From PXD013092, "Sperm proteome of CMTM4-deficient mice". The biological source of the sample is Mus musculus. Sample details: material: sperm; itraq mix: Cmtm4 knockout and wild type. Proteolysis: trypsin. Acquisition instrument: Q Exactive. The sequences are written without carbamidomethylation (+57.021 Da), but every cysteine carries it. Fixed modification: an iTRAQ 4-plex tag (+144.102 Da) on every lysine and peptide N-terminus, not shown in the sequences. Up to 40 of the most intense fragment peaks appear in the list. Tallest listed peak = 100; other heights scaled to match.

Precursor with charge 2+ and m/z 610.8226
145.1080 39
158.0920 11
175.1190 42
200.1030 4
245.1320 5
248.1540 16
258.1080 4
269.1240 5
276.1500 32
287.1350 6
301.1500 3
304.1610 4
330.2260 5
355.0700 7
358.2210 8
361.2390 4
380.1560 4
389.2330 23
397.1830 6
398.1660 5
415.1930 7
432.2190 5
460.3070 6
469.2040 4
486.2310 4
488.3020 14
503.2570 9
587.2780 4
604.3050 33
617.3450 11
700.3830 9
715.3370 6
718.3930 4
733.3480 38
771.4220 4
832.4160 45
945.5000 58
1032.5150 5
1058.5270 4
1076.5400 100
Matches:
1) MLVETAQER - near certain
Formula: C48[13C]3H89N14[15N]O17S
Precursor mass error: -3.8 ppm
Bonds covered: 8 of 8
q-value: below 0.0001
Peak labels:
* 145.1080 = intact tag
* 158.0920 = y1-NH3
* 175.1190 = y1
* 200.1030 = int AQ
* 248.1540 = a1
* 258.1080 = int QE
* 276.1500 = b1
* 287.1350 = y2-NH3
* 301.1500 = int TAQ
* 304.1610 = y2
* 361.2390 = a2
* 389.2330 = b2
* 415.1930 = y3-NH3
* 432.2190 = y3
* 460.3070 = a3
* 486.2310 = y4-NH3
* 488.3020 = b3
* 503.2570 = y4
* 587.2780 = y5-NH3
* 604.3050 = y5
* 617.3450 = b4
* 700.3830 = b5-H2O
* 715.3370 = y6-H2O
* 718.3930 = b5
* 733.3480 = y6
* 771.4220 = b6-H2O
* 832.4160 = y7
* 945.5000 = y8